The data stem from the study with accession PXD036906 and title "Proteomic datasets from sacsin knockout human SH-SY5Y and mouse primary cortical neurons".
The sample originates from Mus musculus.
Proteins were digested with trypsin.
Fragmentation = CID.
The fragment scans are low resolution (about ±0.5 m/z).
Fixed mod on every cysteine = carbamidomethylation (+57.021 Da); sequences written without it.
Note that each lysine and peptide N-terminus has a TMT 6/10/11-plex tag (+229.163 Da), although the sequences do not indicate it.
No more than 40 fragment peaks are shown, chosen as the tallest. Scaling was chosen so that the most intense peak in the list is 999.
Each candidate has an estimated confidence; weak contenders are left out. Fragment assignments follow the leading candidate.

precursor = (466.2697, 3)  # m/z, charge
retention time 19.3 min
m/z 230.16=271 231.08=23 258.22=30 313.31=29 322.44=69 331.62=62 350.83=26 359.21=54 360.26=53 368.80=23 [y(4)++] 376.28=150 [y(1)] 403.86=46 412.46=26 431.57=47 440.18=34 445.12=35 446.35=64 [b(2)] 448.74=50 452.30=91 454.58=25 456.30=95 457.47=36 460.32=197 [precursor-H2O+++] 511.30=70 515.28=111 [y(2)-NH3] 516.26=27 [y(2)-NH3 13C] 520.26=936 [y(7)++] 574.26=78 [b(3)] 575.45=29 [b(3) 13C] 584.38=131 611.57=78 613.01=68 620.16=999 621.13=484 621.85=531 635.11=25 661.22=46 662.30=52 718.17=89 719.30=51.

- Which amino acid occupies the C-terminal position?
  Lysine (K).

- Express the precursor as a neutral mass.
  1395.787 Da [(m/z − 1.00728) × 3].

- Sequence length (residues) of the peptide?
  It has 8 residues.

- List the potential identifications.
  ESQSGFRK
Reliability: 0.99

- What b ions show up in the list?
  b2 and b3.